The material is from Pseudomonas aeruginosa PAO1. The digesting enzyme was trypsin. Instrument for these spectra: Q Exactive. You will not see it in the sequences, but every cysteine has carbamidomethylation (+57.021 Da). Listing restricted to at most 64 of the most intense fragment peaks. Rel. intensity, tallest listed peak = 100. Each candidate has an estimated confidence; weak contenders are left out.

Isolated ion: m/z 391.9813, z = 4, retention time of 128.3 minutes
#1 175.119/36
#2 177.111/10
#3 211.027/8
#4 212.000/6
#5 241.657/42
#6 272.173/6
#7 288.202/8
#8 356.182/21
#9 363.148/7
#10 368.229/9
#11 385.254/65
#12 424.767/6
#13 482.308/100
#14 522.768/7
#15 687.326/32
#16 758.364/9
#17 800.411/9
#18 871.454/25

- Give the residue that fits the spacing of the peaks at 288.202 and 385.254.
  With a residue mass of 97.053, proline (P) matches the gap of 97.052.

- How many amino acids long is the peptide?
  Residues: 15.

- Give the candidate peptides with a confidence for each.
  1) ASGKDEVIALVPPIR (very high, 99%)

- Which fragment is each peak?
  175.119: y1+; 288.202: y2+; 385.254: y3+; 482.308: y4+; 241.657: y4++; 687.326: b7+; 800.411: b8+; 871.454: b9+; 368.229: y3-NH3+